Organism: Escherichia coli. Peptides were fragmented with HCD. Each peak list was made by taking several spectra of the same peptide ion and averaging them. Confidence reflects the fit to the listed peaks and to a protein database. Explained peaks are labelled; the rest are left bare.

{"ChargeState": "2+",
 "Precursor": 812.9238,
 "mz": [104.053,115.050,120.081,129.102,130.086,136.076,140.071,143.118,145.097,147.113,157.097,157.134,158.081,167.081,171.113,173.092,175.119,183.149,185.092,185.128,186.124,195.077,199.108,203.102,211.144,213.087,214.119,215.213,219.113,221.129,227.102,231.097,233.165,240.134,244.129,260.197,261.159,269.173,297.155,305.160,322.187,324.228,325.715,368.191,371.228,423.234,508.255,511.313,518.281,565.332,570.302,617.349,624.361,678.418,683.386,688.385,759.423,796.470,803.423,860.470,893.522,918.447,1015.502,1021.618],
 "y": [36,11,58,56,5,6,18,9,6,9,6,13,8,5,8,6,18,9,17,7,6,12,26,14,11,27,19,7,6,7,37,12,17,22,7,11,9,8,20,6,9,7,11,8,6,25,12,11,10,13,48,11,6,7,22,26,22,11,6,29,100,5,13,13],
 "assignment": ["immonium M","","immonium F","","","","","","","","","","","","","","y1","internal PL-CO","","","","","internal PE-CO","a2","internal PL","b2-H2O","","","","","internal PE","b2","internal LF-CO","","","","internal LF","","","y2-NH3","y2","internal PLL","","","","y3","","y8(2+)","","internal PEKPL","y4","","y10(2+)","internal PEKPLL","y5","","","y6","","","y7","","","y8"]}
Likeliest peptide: ETM[Oxidation]PEKPLLFTFR - confident
Mods: oxidation on M3
Elemental formula: C75H117N17O21S
Theoretical neutral mass: 1623.8331 Da
Matched intensity: 54%
Bond coverage: 10 of 12
From protein: 3-dehydroquinate dehydratase (aroD, P05194)
Order not fixed by the main ion series: E1-T2, P4-E5